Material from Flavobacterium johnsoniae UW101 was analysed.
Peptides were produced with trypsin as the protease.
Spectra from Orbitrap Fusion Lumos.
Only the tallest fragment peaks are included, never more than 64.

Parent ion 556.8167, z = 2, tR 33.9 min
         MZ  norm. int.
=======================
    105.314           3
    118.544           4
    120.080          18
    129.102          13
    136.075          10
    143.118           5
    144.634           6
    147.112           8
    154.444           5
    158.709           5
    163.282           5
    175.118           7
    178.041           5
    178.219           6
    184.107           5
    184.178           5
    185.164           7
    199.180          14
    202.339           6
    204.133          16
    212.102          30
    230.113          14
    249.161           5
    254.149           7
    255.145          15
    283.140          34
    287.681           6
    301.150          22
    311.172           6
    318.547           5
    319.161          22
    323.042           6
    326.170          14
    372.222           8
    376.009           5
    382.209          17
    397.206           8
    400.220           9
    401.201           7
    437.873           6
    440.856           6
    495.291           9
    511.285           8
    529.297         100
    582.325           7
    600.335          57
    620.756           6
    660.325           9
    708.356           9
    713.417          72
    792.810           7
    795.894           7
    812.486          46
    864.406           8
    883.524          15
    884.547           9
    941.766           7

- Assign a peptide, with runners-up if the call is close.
  AGTAVLAPLDGK, probability 0.99

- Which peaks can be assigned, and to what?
  529.297	y5+
713.417	y7+
600.335	y6+
812.486	y8+
283.140	b4-H2O+
212.102	b3-H2O+
319.161	y3+
301.150	b4+
382.209	b5-H2O+
204.133	y2+
883.524	y9+
230.113	b3+
326.170	int. PLD
129.102	y1-H2O+
495.291	b6-H2O+
400.220	b5+
397.206	int. APLD
511.285	y5-H2O+
147.112	y1+
372.222	a5+
582.325	y6-H2O+

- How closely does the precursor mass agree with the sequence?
  A theoretical m/z of 556.8191 puts the error at -4.4 ppm.